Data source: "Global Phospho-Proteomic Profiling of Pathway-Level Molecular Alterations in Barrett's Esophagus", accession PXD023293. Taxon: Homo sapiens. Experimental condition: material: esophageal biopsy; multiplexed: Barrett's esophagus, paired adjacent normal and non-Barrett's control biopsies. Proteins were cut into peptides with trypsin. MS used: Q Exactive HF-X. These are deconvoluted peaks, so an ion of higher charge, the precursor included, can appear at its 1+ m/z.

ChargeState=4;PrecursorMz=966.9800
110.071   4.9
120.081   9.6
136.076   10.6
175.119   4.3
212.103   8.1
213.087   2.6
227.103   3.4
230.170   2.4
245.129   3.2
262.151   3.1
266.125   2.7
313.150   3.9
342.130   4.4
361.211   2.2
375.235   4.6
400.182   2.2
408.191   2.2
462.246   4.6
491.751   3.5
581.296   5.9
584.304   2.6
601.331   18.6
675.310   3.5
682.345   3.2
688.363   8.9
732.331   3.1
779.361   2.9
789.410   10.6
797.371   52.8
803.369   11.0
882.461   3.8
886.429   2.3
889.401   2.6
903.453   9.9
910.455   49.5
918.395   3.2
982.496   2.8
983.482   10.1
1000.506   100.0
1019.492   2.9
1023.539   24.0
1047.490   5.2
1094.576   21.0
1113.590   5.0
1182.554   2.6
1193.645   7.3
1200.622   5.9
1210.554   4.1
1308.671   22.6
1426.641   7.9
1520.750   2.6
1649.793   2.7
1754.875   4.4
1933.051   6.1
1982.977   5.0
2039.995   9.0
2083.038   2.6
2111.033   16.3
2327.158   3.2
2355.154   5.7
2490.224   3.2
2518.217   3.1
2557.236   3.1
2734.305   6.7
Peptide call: [+229.1629]-MGYTDILAVDPDEPVHGAPFYFSLPNTSPEISR
Conf.: 99%
Other possibilities: none in contention
Mods: a TMT 6/10/11-plex tag on the N-terminus
From protein: Desmocollin-3 (DSC3, Q14574)
Protein positions: 589-621
Measured neutral mass: 3863.891 Da
Fragment ions: {"110.071": "imm H", "120.081": "imm F", "136.076": "imm Y", "175.119": "y1", "212.103": "int(PN)", "213.087": "int(DP)", "227.103": "int(EP)", "230.170": "cleaved tag", "245.129": "int(PF)", "262.151": "y2", "266.125": "int(HGA)", "313.150": "int(PNT)", "342.130": "int(PDE)", "361.211": "b1", "375.235": "y3", "400.182": "int(PNTS)", "408.191": "int(PFY)", "462.246": "int(PVHGA)", "491.751": "y9-18^2", "581.296": "b3", "584.304": "y5-17", "601.331": "y5", "675.310": "int(PDEPVH)", "682.345": "b4", "688.363": "y6", "779.361": "b5-18", "789.410": "y7", "797.371": "b5", "882.461": "a6", "886.429": "y8-17", "903.453": "y8", "910.455": "b6", "982.496": "y9-18", "983.482": "y9-17", "1000.506": "y9", "1023.539": "b7", "1094.576": "b8", "1113.590": "y10", "1193.645": "b9", "1200.622": "y11", "1308.671": "b10", "1520.750": "b12", "1649.793": "b13", "1754.875": "y15", "1982.977": "b16", "2039.995": "b17", "2083.038": "a18", "2111.033": "b18", "2327.158": "y21-18", "2355.154": "b20", "2490.224": "a21", "2518.217": "b21", "2557.236": "y23", "2734.305": "b23-18"}